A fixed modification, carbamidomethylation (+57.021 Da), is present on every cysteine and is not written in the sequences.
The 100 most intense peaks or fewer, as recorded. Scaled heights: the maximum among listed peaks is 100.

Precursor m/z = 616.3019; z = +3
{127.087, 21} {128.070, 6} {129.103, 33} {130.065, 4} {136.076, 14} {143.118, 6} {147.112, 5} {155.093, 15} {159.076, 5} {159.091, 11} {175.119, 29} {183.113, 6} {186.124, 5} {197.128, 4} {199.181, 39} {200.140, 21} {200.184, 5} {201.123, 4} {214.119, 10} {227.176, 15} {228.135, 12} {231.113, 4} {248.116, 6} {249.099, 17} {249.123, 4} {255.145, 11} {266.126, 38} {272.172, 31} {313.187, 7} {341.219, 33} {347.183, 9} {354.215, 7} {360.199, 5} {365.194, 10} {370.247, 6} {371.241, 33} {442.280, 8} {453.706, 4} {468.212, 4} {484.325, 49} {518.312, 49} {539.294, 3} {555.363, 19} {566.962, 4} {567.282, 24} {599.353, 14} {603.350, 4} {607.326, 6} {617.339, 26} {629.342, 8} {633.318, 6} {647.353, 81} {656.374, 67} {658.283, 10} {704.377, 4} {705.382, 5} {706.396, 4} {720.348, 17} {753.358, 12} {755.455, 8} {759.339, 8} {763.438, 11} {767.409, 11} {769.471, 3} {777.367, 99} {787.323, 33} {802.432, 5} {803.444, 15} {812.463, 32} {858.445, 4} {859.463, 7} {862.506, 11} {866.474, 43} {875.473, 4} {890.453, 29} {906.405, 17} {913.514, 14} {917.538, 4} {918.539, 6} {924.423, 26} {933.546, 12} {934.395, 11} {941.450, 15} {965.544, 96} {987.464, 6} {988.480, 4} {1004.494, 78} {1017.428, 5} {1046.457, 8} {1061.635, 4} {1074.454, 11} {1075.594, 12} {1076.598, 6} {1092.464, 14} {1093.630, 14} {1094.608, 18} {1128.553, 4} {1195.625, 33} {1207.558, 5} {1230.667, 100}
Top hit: QREEDEFTGVGDIPVR (almost certain)
Modified residues: none
Chemical formula: C78H123N23O29
Share of listed intensity explained: 20%
Backbone bonds with an ion: 10 of 15
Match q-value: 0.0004
Observed mass: 1845.884 Da
Residues the ladder does not order: Q1-D5, P14-V15
Fragment assignments: 656.374 -> y6; 484.325 -> y4; 371.241 -> y3; 787.323 -> b6; 812.463 -> y8; 175.119 -> y1; 906.405 -> a7; 1092.464 -> b9; 599.353 -> y5; 913.514 -> y9; 934.395 -> b7; 1074.454 -> b9-H2O; 658.283 -> b5; 759.339 -> a6; 354.215 -> y3-NH3; 1017.428 -> b8-H2O; 186.124 -> y3^2

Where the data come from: Sample organism: Enterobacter cloacae. Recorded for this sample: strain: ATCC 23355; material: cell lysate; extract: streptavidin enrichment of click-labelled proteins. Cleavage enzyme: trypsin. Measured on Q Exactive Plus. These are deconvoluted peaks, so an ion of higher charge, the precursor included, can appear at its 1+ m/z.